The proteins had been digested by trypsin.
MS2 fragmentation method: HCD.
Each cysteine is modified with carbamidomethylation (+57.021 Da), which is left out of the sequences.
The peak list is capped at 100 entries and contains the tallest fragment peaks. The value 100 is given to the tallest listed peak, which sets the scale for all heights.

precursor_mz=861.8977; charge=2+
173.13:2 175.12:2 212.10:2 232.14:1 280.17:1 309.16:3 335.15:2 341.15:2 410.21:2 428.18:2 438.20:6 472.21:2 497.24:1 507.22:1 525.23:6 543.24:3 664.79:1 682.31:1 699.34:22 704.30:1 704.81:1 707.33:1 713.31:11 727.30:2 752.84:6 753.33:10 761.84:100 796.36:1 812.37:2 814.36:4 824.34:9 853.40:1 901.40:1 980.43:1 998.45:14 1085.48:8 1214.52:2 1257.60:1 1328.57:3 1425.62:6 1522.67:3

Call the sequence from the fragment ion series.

Given a precursor m/z of 861.8977 and a charge of 2+, the neutral mass equals 1721.781 Da.

The y series goes from the C-terminus, and its starting value is water plus a proton (19.018):
y1 175.12: +156.10 = R
y2 335.15: +160.03 = C(+57.02)
y3 472.21: +137.06 = H
y4 543.24: +71.03 = A
y(n) 699.34: +156.10 = tentatively R, or G + V, order unknown
y(n) 814.36: +115.02 = a mass that would fit D
y(n) 901.40: +87.04 = S
y(n) 998.45: +97.05 = P
y(n) 1085.48: +87.03 = S
y(n) 1214.52: +129.04 = E
y(n) 1328.57: +114.05 = N
y(n) 1425.62: +97.05 = P
y(n) 1522.67: +97.05 = P
MH+ - last y ion: 200.12 = tentatively L/I + S, or T + V, order unknown

Result: {200.12}PPNESPS{115.02}{156.10}AHCR, incomplete where a mass is shown.

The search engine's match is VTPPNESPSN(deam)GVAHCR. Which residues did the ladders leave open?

200.12: VT, 200.116 by calculation
115.02: N(deam), 115.027 by calculation
156.10: GV, 156.090 by calculation
Calculated mass 1721.779 Da; observed 1721.781 Da.

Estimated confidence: firm, 99%
Peak annotations: {"761.84": "y14^2", "699.34": "y6", "998.45": "y9", "713.31": "y13^2", "753.33": "y14-17^2", "1085.48": "y10", "525.23": "y4-18", "1425.62": "y13", "438.20": "PPNE internal", "752.84": "y14-18^2", "814.36": "y7", "309.16": "PPN internal", "543.24": "y4", "1328.57": "y12", "1522.67": "y14", "1214.52": "y11", "472.21": "y3", "341.15": "PNE internal", "335.15": "y2", "212.10": "PN internal", "428.18": "PNES internal", "175.12": "y1", "173.13": "a2", "812.37": "y15^2", "704.81": "y13-18^2+i", "704.30": "y13-18^2", "980.43": "y9-18", "901.40": "y8", "664.79": "y12^2", "707.33": "b7-18", "280.17": "b3-18", "682.31": "y6-17"}